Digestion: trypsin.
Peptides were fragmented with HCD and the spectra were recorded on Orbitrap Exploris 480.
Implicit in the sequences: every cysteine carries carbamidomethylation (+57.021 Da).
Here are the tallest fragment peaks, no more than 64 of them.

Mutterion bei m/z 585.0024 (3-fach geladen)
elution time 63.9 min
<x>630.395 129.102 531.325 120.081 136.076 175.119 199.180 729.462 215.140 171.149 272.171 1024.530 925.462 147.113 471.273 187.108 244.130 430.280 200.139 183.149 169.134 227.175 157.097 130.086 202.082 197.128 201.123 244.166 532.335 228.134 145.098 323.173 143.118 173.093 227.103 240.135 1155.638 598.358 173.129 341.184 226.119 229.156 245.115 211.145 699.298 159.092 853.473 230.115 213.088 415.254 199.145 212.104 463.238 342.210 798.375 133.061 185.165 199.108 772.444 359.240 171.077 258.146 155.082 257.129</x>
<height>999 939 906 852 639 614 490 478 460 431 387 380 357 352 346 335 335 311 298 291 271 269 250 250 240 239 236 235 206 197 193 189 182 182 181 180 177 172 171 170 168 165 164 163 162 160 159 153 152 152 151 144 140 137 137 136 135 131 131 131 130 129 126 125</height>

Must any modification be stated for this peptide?
No reportable modification.

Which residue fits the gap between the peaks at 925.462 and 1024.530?
Here the gap is 99.068, a match for valine (V) with its residue mass of 99.068.

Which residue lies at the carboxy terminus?
R (arginine).

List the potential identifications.
#1 LLEKNPDDVVVTAALR (confidence 0.99)

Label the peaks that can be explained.
y1: 175.119
a2: 199.180
internal-TAA-H2O: 226.119
b2: 227.175
internal-TAA: 244.130
y3-NH3: 342.210
y3: 359.240
y4: 430.280
b8(2+): 463.238
y5: 531.325
b5: 598.358
y6: 630.395
y7: 729.462
b8: 925.462
b9: 1024.530
y11: 1155.638

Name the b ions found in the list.
b2, b5, b8 and b9.

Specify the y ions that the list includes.
y1, y3, y4, y5, y6, y7 and y11.